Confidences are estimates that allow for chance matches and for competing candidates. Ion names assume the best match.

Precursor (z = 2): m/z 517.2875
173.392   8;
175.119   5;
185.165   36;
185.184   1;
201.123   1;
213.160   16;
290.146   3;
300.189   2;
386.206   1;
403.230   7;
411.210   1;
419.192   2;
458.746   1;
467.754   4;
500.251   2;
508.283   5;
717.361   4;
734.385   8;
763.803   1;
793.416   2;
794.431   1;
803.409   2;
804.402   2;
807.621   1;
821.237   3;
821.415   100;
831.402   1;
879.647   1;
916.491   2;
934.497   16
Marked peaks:
m/z 821.415: y6
m/z 185.165: a2
m/z 213.160: b2
m/z 934.497: y7
m/z 734.385: y5
m/z 403.230: y3
m/z 175.119: y1
m/z 508.283: p-18^2+
m/z 467.754: y7^2+
m/z 717.361: y5-17
m/z 290.146: y2
m/z 419.192: int LSW[Dioxidation]
m/z 803.409: y6-18
m/z 300.189: b3
m/z 500.251: b4-18
m/z 916.491: y7-18
m/z 201.123: int LS
m/z 386.206: y3-17
m/z 458.746: y7-18^2+
m/z 411.210: y6^2+
Candidates, best first:
1. VLSW[Dioxidation]IIDR - 0.90
Modifications: dioxidation on W4
Calculated mass: 1032.5604 Da
Precursor error: +0.1 ppm
Matched intensity: 91%
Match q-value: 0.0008
From protein: Phosphoenolpyruvate carboxykinase [GTP] (pckG, A0A0D8FW99)
Location: 503-510
Organism: Ferrimicrobium acidiphilum
Neutral mass: 1032.560 Da
Order taken from the database: W4-I5

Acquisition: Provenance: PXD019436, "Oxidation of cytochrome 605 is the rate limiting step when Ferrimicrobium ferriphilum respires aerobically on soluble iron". Source species: Ferrimicrobium acidiphilum DSM 19497. Sample details: run type: fraction series; strain: DSM 19497; material: cells; fraction: basic reverse phase fraction 04. The protease used was trypsin. How were the spectra acquired? On Orbitrap Fusion, using HCD.